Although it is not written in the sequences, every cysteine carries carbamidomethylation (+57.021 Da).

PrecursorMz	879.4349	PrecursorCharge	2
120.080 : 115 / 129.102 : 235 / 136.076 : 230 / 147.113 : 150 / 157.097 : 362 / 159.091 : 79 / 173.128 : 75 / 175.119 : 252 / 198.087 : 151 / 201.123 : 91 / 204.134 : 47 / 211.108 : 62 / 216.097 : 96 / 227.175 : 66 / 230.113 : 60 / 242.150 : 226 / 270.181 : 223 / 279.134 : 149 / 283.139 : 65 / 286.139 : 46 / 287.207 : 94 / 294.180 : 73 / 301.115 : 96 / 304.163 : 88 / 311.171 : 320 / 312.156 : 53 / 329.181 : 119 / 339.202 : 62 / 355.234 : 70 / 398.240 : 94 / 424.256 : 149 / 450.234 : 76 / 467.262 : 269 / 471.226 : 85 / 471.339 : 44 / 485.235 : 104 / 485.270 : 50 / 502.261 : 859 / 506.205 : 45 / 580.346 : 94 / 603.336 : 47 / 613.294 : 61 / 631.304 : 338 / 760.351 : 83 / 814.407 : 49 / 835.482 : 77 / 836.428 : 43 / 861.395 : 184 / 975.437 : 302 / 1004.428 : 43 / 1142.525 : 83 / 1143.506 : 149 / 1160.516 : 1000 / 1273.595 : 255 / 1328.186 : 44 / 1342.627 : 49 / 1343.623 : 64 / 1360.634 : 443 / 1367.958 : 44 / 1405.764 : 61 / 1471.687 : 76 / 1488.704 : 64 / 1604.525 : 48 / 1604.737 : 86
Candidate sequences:
  (carb)-LLQSIGQNTEEPTER: 0.99
PTMs: carbamylation on the N-terminus; Cleavages seen: 12 of 14; Source protein: Rho guanine nucleotide exchange factor 1 (ARHGEF1, Q92888); Residues: 571-585; Measured neutral mass: 1756.855 Da; Order taken from the database: G6-Q7, P12-T13
Identified fragments:
129.10	a1+
157.10	b1+
173.13	internal SI-CO
175.12	y1+
198.09	internal QS-H2O
201.12	internal SI
216.10	internal QS
242.15	internal LQ
270.18	b2+
304.16	y2+
311.17	internal LQS-H2O
329.18	internal LQS
398.24	b3+
467.26	b4-H2O+
485.24	y4-NH3+
485.27	b4+
502.26	y4+
580.35	b5-H2O+
613.29	y5-H2O+
631.30	y5+
760.35	y6+
861.40	y7+
975.44	y8+
1160.52	y10+
1273.60	y11+
1342.63	y12-H2O+
1343.62	y12-H2O+ M+1
1360.63	y12+
1488.70	y13+

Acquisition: The sample was obtained from Homo sapiens. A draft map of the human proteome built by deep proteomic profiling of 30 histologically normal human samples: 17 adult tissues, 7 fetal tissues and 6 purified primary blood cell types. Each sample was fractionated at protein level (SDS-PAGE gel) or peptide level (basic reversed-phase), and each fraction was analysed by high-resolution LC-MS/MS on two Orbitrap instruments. Fragmentation type: HCD.